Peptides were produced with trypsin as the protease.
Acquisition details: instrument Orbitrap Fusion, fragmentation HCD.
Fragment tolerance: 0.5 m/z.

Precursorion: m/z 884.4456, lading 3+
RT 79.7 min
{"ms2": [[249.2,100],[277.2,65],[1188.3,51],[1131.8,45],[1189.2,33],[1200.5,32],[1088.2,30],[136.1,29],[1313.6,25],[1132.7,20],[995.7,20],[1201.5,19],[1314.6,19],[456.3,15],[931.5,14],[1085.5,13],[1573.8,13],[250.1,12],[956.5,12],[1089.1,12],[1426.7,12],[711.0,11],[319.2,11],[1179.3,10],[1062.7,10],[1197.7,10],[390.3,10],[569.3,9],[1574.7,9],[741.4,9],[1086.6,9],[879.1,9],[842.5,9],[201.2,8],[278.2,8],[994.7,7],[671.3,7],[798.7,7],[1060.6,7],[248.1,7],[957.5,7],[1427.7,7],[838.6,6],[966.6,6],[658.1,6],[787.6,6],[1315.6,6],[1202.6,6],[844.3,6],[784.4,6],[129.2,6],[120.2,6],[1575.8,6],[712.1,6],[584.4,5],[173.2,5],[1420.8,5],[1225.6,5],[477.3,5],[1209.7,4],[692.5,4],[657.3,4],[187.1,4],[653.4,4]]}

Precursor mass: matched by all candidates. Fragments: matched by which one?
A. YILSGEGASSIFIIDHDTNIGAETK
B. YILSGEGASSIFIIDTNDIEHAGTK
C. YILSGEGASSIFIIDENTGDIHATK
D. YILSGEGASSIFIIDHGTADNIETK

Result: C, YILSGEGASSIFIIDENTGDIHATK.

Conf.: secure, 99%
Labelled peaks:
- 248.1: y2 +TK
- 319.2: y3 +A
- 456.3: y4 +H
- 569.3: y5 +I
- 741.4: y7 +GD
- 842.5: y8 +T
- 956.5: y9 +N
- 1085.5: y10 +E
- 1200.5: y11 +D
- 1313.6: y12 +I
- 657.3: y12++
- 1426.7: y13 +I
- 1573.8: y14 +F
- 787.6: y14++
- 966.6: y18++
- 1088.2: y21++ +GEG
- 1131.8: y22++ +S
- 1188.3: y23++ +L
- 277.2: b2 +YI
- 390.3: b3 +L
- 477.3: b4 +S
- 1225.6: b12
- 784.4: b15++ +IID
- 129.2: y1-H2O
- 1179.3: y23-H2O++
- 1060.6: b11-H2O
- 249.2: a2
- 136.1: imm. Y
- 1086.6: y10 M+1
- 1201.5: y11 M+1
- 1314.6: y12 M+1
- 1427.7: y13 M+1
- 1574.7: y14 M+1